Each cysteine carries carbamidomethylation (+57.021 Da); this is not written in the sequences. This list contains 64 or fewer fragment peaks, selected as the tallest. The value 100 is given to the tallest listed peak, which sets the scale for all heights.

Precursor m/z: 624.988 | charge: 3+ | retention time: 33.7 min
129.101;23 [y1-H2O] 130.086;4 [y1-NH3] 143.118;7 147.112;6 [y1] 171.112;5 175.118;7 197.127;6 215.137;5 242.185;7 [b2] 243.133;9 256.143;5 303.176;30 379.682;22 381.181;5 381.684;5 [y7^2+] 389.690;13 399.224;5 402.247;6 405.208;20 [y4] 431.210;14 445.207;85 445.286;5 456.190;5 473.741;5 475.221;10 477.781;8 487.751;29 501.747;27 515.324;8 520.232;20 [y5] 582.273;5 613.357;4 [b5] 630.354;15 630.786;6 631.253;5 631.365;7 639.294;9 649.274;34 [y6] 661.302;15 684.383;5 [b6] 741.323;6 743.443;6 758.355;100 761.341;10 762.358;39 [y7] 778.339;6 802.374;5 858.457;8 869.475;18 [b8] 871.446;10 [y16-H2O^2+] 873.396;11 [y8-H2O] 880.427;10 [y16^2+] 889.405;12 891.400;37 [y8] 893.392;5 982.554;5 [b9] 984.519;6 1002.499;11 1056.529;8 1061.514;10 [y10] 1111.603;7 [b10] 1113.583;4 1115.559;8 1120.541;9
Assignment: LKELEAQGLELEDSGNK
Confidence in the match: 99%
Elemental formula: C79H133N21O31 | Calculated monoisotopic mass: 1871.9476 Da | Bonds covered: 12 of 16 | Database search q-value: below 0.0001

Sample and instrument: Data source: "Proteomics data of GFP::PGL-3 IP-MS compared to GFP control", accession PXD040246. The sample derives from Caenorhabditis elegans. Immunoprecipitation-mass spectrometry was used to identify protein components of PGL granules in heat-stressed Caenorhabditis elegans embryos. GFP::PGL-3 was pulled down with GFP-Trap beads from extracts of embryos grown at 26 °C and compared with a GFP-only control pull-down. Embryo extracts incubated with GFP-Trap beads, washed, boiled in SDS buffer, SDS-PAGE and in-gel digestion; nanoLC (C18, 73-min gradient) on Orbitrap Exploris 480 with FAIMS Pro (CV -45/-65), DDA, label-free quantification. Sample details: material: embryos; treatment: heat stress (26 °C); extract: GFP-Trap immunoprecipitation. Digestion protease: trypsin. Measured on Orbitrap Exploris 480 (HCD).